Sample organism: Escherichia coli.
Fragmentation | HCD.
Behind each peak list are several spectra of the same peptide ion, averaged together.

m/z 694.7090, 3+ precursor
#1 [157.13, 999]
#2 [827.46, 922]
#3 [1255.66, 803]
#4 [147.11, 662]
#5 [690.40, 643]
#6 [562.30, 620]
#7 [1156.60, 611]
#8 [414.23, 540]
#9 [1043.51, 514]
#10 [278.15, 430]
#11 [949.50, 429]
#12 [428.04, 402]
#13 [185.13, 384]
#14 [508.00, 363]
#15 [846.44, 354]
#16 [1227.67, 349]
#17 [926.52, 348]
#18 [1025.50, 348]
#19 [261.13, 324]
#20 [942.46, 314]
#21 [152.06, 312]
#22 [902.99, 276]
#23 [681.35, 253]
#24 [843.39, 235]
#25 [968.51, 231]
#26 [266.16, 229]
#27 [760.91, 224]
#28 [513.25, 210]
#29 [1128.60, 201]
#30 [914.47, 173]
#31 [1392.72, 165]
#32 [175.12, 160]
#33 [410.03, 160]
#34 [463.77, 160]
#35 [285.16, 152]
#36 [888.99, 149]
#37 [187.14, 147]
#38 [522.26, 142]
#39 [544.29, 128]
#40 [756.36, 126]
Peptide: AIANDRDSVTLVHKGNIMK, probability 0.99
PTMs: none | Chemical formula: C88H152N28O28S | Calculated mass: 2081.1052 Da | Matched intensity: 85% | Bonds covered: 12 of 18 | Protein: Isocitrate dehydrogenase [NADP] (icd, P08200) | Protein's organism: Escherichia coli
What each peak is: {"147.11": "y(1)", "278.15": "y(2)", "562.30": "y(5)", "690.40": "y(6)", "827.46": "y(7)", "414.23": "y(7)++", "926.52": "y(8)", "463.77": "y(8)++", "949.50": "y(17)++", "185.13": "b(2)", "756.36": "b(7)", "843.39": "b(8)", "942.46": "b(9)", "1043.51": "b(10)", "522.26": "b(10)++", "1156.60": "b(11)", "1255.66": "b(12)", "1392.72": "b(13)", "760.91": "b(14)++", "846.44": "b(16)++", "902.99": "b(17)++", "968.51": "b(18)++", "261.13": "y(2)-NH3", "1025.50": "b(10)-H2O", "513.25": "b(10)-H2O++", "157.13": "a(2)", "914.47": "a(9)", "1128.60": "a(11)", "1227.67": "a(12)", "266.16": "int HK", "285.16": "int GNI"}